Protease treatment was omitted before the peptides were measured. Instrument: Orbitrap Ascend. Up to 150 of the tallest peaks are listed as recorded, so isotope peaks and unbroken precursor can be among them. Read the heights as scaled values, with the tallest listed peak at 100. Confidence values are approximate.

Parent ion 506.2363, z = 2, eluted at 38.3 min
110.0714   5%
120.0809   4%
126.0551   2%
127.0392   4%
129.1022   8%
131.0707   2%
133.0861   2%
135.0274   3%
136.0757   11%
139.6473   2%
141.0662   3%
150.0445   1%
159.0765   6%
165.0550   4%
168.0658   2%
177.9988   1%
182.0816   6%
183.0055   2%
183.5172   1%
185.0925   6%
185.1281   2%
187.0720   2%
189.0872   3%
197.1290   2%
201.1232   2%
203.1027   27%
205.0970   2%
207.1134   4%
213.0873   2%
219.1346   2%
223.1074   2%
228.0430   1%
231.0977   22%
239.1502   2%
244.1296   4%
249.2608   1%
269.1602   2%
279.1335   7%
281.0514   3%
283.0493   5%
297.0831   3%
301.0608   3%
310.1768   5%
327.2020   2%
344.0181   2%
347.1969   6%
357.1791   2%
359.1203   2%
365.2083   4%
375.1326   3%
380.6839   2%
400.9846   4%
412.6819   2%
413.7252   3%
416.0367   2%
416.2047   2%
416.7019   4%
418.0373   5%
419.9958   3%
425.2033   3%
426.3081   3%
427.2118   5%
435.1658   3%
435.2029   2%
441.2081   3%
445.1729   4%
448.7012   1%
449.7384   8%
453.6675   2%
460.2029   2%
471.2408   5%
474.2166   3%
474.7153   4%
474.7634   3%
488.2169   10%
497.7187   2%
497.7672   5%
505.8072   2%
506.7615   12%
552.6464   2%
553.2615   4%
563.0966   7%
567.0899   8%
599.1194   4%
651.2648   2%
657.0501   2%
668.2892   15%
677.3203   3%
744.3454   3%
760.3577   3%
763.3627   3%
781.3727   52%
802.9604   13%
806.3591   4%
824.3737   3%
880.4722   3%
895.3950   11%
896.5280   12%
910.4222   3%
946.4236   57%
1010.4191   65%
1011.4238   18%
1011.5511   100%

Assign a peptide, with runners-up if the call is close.
TEIDQDKY
Confidence in the match: confident

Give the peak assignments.
- 136.0757: imm(Y)
- 182.0816: y1
- 203.1027: a2
- 213.0873: b2-H2O
- 231.0977: b2
- 310.1768: y2
- 357.1791: IDQ internal
- 359.1203: DQD internal
- 425.2033: y3
- 497.7187: parent-NH3 2+
- 553.2615: y4
- 651.2648: y5-NH3
- 668.2892: y5
- 763.3627: y6-H2O
- 781.3727: y6
- 910.4222: y7

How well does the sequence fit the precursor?
The m/z calculates to 506.2351, so the error is +2.4 ppm.

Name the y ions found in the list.
y1, y2, y3, y4, y5, y6 and y7.

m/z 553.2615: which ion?
You are looking at y4 at m/z 553.2615, which corresponds to the last 4 residues (QDKY), charge 1+.